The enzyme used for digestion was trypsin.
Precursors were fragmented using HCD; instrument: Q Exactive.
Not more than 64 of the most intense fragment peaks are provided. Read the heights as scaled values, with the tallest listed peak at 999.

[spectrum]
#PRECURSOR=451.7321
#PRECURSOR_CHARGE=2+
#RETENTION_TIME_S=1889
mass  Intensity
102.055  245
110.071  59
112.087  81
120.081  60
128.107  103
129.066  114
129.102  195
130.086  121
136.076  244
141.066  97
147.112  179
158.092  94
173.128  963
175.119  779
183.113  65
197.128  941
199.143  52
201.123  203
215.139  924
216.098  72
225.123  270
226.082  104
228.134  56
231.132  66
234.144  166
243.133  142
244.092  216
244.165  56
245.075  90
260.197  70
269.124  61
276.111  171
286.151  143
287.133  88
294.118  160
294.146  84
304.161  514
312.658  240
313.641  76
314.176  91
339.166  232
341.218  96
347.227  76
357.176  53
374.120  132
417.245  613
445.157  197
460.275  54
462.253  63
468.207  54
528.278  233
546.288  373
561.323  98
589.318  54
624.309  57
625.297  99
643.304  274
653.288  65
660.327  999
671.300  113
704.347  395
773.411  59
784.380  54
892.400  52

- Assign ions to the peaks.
  y1 175.119; y2 304.161; y3 417.245; y4 546.288; y5 660.327; y6 773.411; b2 243.133; b3 357.176; y1-NH3 158.092; y2-H2O 286.151; y2-NH3 287.133; y4-H2O 528.278; y5-NH3 643.304; b2-H2O 225.123; b3-H2O 339.166; b4-H2O 468.207; a1 102.055; a2 215.139; internal NE-CO 216.098; internal NE-H2O 226.082; internal LN 228.134; internal NE 244.092; imm(R-NH3) 112.087

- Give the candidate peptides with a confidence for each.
  ELNELER
Match confidence: near certain
Other candidates: none

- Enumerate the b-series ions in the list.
  b2 and b3.

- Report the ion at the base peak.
  m/z 660.327 is due to y5, that is, the last 5 residues (NELER), charge 1+.

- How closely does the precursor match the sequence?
  Error -1.0 ppm vs. calculated m/z 451.7325.

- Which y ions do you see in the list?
  y1, y2, y3, y4, y5 and y6.